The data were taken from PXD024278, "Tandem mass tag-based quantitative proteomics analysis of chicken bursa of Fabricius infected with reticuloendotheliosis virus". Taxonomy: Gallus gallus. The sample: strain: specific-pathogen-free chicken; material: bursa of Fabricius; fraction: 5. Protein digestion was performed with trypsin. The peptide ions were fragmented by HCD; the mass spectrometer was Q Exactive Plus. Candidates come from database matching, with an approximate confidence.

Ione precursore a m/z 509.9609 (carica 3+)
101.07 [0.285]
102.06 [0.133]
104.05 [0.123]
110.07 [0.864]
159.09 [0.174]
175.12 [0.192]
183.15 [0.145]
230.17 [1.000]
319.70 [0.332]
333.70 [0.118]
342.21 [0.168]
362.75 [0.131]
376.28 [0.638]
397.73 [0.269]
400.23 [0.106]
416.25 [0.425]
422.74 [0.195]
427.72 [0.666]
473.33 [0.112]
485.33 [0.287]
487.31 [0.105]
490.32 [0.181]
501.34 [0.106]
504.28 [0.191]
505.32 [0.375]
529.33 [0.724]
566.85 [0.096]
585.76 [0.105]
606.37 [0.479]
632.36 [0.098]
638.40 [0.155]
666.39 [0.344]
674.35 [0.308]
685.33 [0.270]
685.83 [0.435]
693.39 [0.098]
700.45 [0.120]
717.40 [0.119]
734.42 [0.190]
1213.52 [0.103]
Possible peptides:
1. (tmt)-WLHQQTEK(tmt) - near certain
Modified residues: a TMT 6/10/11-plex tag on the N-terminus and a TMT 6/10/11-plex tag on K8
Calculated monoisotopic mass: 1526.8611 Da
Error: -0.2 ppm
Share of listed intensity explained: 63%
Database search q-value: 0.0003
Protein: UDP-glucose ceramide glucosyltransferase-like 1 (UGGT1, A0A8V1A016)
Position in protein: 1302-1309
Precursor neutral mass: 1526.861 Da
Order not fixed by the main ion series: none
Peak identities: 101.07 = imm. Q, 102.06 = imm. E, 110.07 = imm. H, 159.09 = imm. W, 230.17 = whole tag, 333.70 = b3++, 376.28 = y1, 397.73 = b4++, 416.25 = b1, 422.74 = y5-H2O++, 487.31 = y2-H2O, 501.34 = a2, 504.28 = parent-NH3+++, 505.32 = y2, 529.33 = b2, 606.37 = y3, 638.40 = a3, 666.39 = b3, 717.40 = y4-NH3, 734.42 = y4